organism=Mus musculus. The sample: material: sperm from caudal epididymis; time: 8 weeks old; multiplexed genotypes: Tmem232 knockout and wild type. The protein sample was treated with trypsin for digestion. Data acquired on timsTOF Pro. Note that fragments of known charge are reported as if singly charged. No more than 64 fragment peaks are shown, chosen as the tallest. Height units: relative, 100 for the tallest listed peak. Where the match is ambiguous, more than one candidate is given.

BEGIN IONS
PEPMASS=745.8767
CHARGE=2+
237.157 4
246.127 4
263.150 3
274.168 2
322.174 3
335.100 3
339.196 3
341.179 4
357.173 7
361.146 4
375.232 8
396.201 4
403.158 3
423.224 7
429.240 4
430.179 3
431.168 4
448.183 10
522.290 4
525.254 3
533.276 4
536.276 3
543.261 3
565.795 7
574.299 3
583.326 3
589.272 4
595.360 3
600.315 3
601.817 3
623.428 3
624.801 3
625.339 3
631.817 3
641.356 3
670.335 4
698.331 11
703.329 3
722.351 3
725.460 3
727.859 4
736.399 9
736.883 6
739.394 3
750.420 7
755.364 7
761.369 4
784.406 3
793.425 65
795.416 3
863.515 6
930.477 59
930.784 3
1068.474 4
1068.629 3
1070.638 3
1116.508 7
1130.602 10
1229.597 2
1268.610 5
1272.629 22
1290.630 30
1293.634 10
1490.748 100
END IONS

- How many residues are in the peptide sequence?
  A total of 13 residues.

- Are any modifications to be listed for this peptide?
  Yes, the peptide bears carbamidomethylation on C3.

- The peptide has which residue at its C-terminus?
  Arginine, i.e. R.

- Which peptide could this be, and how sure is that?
  SLC(+57.02)SLHGVFDLSR
Estimated probability: 0.99

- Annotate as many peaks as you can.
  [(1490.748, "parent"), (793.425, "y7"), (930.477, "y8"), (1290.630, "y11"), (1272.629, "y11-H2O"), (698.331, "b6"), (1130.602, "y10"), (448.183, "b4"), (736.399, "y6"), (375.232, "y3"), (565.795, "y10^2+"), (755.364, "b7"), (1116.508, "b10"), (736.883, "parent-H2O^2+"), (670.335, "a6"), (522.290, "y9^2+"), (543.261, "b5-H2O"), (430.179, "b4-H2O"), (1229.597, "b11")]

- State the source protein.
  Tenascin XB (Tnxb, A0A5F8MPH8), residues 130 to 142 (not unique: other genes encoding it, 1).

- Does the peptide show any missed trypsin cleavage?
  Missed sites: 0.

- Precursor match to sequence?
  m/z (calc) = 745.8747; error = +2.7 ppm.

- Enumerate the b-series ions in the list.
  b4, b6, b7, b10 and b11.